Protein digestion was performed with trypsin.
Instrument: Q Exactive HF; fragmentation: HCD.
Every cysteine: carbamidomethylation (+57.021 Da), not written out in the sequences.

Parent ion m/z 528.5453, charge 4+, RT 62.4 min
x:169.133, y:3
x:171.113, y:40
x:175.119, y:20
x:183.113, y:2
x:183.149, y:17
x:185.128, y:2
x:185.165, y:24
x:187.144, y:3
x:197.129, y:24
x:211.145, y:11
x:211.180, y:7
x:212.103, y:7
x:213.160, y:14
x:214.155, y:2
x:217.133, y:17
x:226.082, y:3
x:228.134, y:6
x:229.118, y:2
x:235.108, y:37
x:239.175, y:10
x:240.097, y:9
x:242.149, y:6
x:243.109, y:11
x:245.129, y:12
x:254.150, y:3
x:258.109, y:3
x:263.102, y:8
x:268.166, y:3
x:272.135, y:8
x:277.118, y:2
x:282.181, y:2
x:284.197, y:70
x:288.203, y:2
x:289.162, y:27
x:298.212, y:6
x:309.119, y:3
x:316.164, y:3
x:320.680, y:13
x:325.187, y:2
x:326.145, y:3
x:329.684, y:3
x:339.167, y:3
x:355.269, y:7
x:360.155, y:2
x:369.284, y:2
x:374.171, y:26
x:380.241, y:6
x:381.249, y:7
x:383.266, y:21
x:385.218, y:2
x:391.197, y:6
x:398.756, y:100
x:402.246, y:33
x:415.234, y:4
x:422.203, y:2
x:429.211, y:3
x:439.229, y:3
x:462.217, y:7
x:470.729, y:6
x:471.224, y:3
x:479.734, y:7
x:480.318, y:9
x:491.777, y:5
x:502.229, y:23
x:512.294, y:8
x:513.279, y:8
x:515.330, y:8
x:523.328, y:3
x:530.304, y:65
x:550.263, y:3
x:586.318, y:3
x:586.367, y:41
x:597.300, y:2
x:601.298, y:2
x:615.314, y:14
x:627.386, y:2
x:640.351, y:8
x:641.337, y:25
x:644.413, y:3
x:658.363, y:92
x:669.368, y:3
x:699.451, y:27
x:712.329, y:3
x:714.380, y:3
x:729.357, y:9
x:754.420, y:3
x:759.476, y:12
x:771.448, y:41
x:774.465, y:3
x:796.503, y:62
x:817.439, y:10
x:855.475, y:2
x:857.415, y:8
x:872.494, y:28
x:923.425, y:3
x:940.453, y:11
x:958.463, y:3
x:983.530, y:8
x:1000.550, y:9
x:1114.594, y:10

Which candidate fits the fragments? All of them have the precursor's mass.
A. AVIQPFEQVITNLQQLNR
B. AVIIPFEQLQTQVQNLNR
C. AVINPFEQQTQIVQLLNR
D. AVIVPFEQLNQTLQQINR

Option: D; peptide: AVIVPFEQLNQTLQQINR. The number of matched b and y ions is 9 for A, 5 for B, 6 for C and 15 for D.

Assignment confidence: secure, 99%
Marked peaks: 175.119 (y1) | 289.162 (y2) | 402.246 (y3) | 530.304 (y4) | 658.363 (y5) | 329.684 (y5^2+) | 771.448 (y6) | 872.494 (y7) | 1000.550 (y8) | 1114.594 (y9) | 171.113 (b2) | 284.197 (b3) | 383.266 (b4) | 480.318 (b5) | 627.386 (b6) | 272.135 (y2-17) | 385.218 (y3-17) | 512.294 (y4-18) | 513.279 (y4-17) | 641.337 (y5-17) | 754.420 (y6-17) | 855.475 (y7-17) | 983.530 (y8-17) | 491.777 (y8-18^2+) | 669.368 (y11-18^2+) | 355.269 (a4) | 169.133 (int. VP-28) | 185.165 (int. VI-28) | 197.129 (int. VP) | 213.160 (int. VI) | 214.155 (int. QL-28) | 217.133 (int. PF-28) | 228.134 (int. LN) | 240.097 (int. EQ-18) | 242.149 (int. QL) | 243.109 (int. NQ) | 245.129 (int. PF) | 258.109 (int. EQ) | 277.118 (int. FE) | 374.171 (int. PFE) | 502.229 (int. PFEQ) | 615.314 (int. PFEQL) | 729.357 (int. PFEQLN)